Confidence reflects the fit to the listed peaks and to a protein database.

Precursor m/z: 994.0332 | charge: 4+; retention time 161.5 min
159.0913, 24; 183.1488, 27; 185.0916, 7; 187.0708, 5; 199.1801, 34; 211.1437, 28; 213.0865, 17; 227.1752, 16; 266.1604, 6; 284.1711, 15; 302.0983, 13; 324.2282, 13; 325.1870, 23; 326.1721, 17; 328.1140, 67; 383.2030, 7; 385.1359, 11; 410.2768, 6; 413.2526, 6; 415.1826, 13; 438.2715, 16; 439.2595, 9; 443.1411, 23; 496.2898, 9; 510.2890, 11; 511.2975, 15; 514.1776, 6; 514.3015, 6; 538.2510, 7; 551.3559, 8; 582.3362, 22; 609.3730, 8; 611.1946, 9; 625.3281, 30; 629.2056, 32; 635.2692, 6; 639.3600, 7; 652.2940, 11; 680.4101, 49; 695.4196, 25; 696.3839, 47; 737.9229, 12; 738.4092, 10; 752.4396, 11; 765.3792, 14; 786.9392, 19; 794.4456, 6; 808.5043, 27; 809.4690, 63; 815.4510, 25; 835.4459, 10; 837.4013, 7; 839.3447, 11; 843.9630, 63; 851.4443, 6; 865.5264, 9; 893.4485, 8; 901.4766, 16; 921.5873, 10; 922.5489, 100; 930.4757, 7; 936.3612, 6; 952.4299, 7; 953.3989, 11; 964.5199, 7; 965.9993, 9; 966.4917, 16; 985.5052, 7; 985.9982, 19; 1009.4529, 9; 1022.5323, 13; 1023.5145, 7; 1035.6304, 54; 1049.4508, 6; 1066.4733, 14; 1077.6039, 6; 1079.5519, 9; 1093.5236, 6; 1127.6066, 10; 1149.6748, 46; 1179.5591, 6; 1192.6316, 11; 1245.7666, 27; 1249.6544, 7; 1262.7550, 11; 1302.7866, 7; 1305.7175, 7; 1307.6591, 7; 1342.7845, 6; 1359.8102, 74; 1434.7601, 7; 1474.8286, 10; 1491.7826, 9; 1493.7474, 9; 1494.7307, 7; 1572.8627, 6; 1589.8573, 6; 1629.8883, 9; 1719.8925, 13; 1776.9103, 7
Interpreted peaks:
y2	284.1711
y4	511.2975
y5	582.3362
y6	695.4196
y7	808.5043
y8	921.5873
y9	1035.6304
y11	1245.7666
y13++	738.4092
y14	1572.8627
y14++	786.9392
y16++	930.4757
y17++	965.9993
y18++	1022.5323
y20++	1127.6066
b2	227.1752
b3	413.2526
b4	514.3015
b8	964.5199
b9	1077.6039
b10	1192.6316
b11	1305.7175
b12	1434.7601
b13	1491.7826
b15	1719.8925
y2-H2O	266.1604
y12-H2O	1342.7845
y15-H2O++	835.4459
b4-H2O	496.2898
b5-H2O	609.3730
b6-H2O	680.4101
b15-H2O++	851.4443
a2	199.1801
int. PLL	324.2282
int. PLN	325.1870
int. LDP	326.1721
int. DPD	328.1140
int. D[Carbamidomethyl]DP	385.1359
int. DLEG	415.1826
int. PLNI	438.2715
int. DPDD	443.1411
int. PDDPL	538.2510
int. PLNII	551.3559
int. PDDPLN	652.2940
Imm-W	159.0913
Best hit: LIWTIAEHIDLEGLDPLLAD[Carbamidomethyl]DPDDPLNIIIANIHK
Certainty: long shot, 25%
Not ruled out: LIWTIAEHIDLEGLDPLLADD[Carbamidomethyl]PDDPLNIIIANIHK, long shot, 25%; LIWTIAEHIDLEGLDPLLADDPD[Carbamidomethyl]DPLNIIIANIHK, long shot, 10%; LIWTIAEHIDLEGLDPLLADDPDD[Carbamidomethyl]PLNIIIANIHK, long shot, 5%

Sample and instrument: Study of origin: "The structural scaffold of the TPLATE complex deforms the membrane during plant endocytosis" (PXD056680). The sample was sourced from Arabidopsis thaliana. Digested with trypsin.